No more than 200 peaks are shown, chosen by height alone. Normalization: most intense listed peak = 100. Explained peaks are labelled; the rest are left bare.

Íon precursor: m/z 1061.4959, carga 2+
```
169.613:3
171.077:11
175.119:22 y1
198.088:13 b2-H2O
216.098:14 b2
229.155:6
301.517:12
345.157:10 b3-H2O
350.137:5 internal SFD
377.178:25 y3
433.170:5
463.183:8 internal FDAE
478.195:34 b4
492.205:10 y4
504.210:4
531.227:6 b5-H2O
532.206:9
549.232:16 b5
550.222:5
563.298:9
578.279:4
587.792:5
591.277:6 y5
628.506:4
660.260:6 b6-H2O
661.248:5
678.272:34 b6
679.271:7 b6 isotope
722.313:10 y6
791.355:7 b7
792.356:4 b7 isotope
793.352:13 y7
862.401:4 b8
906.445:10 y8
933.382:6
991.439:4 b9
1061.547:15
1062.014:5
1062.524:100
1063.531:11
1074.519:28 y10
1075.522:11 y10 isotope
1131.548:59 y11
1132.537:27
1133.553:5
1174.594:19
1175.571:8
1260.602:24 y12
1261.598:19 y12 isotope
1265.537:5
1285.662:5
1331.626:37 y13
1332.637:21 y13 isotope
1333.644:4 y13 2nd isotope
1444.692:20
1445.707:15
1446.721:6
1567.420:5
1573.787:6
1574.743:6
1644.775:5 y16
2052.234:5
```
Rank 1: (+57.02)-ASFDAELAEGPALAMVDSDR
ID confidence: about even

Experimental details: The origin of the sample is Streptomyces peucetius subsp. caesius. The proteins underwent trypsin digestion. The instrument in this experiment was Q Exactive HF; ions were fragmented by HCD.